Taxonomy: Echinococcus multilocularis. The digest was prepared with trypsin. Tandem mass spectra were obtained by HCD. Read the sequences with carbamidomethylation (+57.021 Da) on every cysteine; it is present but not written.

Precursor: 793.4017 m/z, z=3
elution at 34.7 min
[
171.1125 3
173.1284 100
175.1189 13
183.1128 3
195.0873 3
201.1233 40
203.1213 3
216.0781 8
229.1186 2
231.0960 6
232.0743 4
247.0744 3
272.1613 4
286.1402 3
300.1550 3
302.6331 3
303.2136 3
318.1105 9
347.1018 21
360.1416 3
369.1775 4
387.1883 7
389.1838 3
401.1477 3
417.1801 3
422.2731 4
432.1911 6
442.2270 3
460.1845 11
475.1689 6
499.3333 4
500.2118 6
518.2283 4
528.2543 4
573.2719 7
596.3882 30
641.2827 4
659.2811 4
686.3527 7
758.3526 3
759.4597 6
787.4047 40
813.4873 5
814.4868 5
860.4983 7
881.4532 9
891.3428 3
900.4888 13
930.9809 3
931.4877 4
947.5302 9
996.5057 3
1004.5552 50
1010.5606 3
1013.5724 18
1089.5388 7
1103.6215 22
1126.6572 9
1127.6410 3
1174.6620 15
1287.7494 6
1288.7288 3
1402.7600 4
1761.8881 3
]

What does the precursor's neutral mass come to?
The calculation (m/z − 1.00728) × 3 returns 2377.183 Da.

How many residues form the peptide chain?
Number of residues: 22.

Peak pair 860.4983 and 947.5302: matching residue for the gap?
The difference is 87.0319, which corresponds to serine (S), residue mass 87.0320.

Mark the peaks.
171.11 → int. VA
173.13 → a(2)
175.12 → y(1)
183.11 → b(2)-H2O
201.12 → b(2)
229.12 → int. DL
231.10 → int. TE
247.07 → int. DM
272.16 → b(3)
286.14 → int. VAD
300.16 → int. DLA
303.21 → y(2)
318.11 → int. ADM
360.14 → int. TEE
369.18 → b(4)-H2O
387.19 → b(4)
417.18 → int. VADM
422.27 → int. PPVK
475.17 → int. TEED
499.33 → y(4)
500.21 → b(5)-H2O
518.23 → b(5)
596.39 → y(5)
759.46 → y(6)
787.40 → parent-H2O+++
860.50 → y(7)
881.45 → y(16)++
930.98 → y(17)++
931.49 → y(17)++ isotope
947.53 → y(8)
996.51 → y(18)++
1004.56 → y(9)
1089.54 → y(20)++
1103.62 → y(10)
1174.66 → y(11)
1287.75 → y(12)
1402.76 → y(13)
1761.89 → y(16)

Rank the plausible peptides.
TVADMVTEEDLAVGSTYPPVKR
ID confidence: near certain
Competing matches: -
Another precursor seems to contribute: CADIILLPSGQSVGR (2+, m/z 793.42): b(2) 232.07, b(3) 347.10, b(4) 460.18, b(5) 573.27, b(6) 686.35, y(9) 900.49, y(10) 1013.57, y(11) 1126.66